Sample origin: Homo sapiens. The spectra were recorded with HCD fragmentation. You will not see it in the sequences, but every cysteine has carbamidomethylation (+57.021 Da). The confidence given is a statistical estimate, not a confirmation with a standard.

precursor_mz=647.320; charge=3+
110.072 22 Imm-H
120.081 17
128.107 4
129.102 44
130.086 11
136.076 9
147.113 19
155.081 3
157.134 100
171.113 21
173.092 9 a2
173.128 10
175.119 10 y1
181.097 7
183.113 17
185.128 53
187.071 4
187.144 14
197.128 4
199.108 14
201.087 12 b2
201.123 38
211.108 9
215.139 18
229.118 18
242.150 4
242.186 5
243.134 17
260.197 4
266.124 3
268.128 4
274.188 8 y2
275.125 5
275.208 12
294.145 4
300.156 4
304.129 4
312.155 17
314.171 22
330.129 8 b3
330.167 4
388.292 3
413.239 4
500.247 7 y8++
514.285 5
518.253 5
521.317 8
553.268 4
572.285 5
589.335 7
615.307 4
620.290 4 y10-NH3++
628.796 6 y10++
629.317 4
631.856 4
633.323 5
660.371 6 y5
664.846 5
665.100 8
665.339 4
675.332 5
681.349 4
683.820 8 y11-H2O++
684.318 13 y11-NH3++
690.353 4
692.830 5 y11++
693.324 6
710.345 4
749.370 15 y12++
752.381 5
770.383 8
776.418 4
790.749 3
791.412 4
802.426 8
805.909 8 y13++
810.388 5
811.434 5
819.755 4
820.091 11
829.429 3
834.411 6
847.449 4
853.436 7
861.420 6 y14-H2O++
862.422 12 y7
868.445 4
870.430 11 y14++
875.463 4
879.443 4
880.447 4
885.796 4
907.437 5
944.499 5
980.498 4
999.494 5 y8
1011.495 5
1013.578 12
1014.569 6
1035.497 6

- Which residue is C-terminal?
  Arginine, i.e. R.

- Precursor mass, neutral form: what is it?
  It is 1938.938 Da, since (m/z − 1.00728) × 3 gives that value.

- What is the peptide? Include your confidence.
  - AEEIIQQEHSDKEEVR [0.99]